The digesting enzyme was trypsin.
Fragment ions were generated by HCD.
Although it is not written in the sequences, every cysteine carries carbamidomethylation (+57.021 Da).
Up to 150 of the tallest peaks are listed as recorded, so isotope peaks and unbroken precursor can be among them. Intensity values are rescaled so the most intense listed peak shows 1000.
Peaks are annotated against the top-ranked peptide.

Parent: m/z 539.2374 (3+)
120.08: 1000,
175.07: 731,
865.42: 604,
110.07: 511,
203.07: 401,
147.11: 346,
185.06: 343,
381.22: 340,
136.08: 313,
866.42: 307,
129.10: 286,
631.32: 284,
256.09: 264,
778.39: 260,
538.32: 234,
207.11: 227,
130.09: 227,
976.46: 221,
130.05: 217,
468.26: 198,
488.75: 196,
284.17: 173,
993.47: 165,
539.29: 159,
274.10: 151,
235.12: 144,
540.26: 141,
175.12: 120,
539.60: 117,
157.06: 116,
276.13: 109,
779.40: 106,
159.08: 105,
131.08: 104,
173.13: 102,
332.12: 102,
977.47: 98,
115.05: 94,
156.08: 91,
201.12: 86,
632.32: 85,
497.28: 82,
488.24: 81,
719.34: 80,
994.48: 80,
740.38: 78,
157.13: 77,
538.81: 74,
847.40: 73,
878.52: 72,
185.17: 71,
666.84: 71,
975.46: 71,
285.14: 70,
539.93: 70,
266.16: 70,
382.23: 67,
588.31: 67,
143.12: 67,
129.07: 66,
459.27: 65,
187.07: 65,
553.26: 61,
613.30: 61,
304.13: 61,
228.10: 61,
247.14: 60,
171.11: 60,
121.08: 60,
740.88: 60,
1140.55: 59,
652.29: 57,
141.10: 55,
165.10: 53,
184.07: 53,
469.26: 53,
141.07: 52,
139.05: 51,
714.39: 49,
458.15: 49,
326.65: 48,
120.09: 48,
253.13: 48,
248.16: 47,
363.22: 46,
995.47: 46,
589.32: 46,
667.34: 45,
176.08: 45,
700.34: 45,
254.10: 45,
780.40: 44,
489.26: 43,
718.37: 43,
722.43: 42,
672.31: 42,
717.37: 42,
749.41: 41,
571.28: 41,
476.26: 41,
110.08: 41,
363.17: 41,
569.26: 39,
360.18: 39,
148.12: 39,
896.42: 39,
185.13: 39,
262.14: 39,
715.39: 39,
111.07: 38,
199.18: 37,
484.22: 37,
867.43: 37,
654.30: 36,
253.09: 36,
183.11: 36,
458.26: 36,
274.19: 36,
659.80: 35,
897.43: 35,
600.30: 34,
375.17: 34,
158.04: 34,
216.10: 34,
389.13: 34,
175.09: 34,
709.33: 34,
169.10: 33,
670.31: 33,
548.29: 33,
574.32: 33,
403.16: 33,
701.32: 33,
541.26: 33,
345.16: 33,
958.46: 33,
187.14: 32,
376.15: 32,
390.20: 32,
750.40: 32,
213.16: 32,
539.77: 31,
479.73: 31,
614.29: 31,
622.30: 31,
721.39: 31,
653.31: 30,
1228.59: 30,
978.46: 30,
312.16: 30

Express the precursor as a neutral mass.
The expression (m/z − 1.00728) × 3 evaluates to 1614.690 Da.

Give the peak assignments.
147.11 y(1)+, 284.17 y(2)+, 381.22 y(3)+, 468.26 y(4)+, 631.32 y(5)+, 778.39 y(6)+, 865.42 y(7)+, 1140.55 y(9)+, 614.29 y(10)++, 203.07 b(2)+, 274.10 b(3)+, 389.13 b(4)+, 129.10 y(1)-H2O+, 130.09 y(1)-NH3+, 266.16 y(2)-H2O+, 363.22 y(3)-H2O+, 613.30 y(5)-H2O+, 847.40 y(7)-H2O+, 975.46 y(8)-H2O+, 488.24 y(8)-H2O++, 185.06 b(2)-H2O+, 256.09 b(3)-H2O+, 458.15 b(5)-H2O+, 175.07 a(2)+, 131.08 int. SA-CO, 141.07 int. SA-H2O, 159.08 int. SA, 187.07 int. AD, 216.10 int. QS, 276.13 int. FQ, 345.16 int. SFQ-H2O, 363.17 int. SFQ, 110.07 imm H, 120.08 imm F, 136.08 imm Y, 111.07 imm H isotope, 121.08 imm F isotope, 148.12 y(1)+ isotope, 176.08 a(2)+ isotope, 382.23 y(3)+ isotope, 469.26 y(4)+ isotope, 632.32 y(5)+ isotope, 779.40 y(6)+ isotope, 780.40 y(6)+ 2nd isotope, 866.42 y(7)+ isotope, 867.43 y(7)+ 2nd isotope

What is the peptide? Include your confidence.
DSADSFQSFYSPHK, 99%

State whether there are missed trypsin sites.
No, none.